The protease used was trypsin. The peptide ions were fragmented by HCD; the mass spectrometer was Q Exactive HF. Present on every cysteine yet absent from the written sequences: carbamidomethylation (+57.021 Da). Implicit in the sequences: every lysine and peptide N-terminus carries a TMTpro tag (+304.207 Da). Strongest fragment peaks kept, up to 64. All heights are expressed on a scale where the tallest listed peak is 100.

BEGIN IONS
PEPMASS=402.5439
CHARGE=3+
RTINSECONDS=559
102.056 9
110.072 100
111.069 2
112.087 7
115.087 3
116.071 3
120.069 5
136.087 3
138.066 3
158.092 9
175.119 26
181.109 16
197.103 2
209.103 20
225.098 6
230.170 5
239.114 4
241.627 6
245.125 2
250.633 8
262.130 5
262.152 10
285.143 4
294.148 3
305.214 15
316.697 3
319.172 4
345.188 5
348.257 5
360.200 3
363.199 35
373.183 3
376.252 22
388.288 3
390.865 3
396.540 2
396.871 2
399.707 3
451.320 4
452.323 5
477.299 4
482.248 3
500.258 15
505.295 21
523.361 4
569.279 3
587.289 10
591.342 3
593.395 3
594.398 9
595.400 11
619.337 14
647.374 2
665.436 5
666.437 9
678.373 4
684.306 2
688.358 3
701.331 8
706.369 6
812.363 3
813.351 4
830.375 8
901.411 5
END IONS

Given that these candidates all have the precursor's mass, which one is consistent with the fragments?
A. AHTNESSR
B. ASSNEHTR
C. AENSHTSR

Pick C, AENSHTSR. b and y ions matched: 4 for A, 3 for B and 13 for C.

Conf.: secure, 99%
Marked peaks: 175.119 (y1) | 262.152 (y2) | 363.199 (y3) | 500.258 (y4) | 250.633 (y4 2+) | 587.289 (y5) | 294.148 (y5 2+) | 701.331 (y6) | 830.375 (y7) | 376.252 (b1) | 505.295 (b2) | 619.337 (b3) | 706.369 (b4) | 158.092 (y1-NH3) | 245.125 (y2-NH3) | 345.188 (y3-H2O) | 482.248 (y4-H2O) | 241.627 (y4-H2O 2+) | 569.279 (y5-H2O) | 285.143 (y5-H2O 2+) | 684.306 (y6-NH3) | 812.363 (y7-H2O) | 813.351 (y7-NH3) | 688.358 (b4-H2O) | 348.257 (a1) | 477.299 (a2) | 591.342 (a3) | 678.373 (a4) | 396.540 (p-H2O 3+) | 396.871 (p-NH3 3+) | 197.103 (internal-SH-CO) | 225.098 (internal-SH) | 239.114 (internal-HT) | 102.056 (E immonium) | 110.072 (H immonium) | 112.087 (R-NH3 immonium) | 305.214 (tag ion)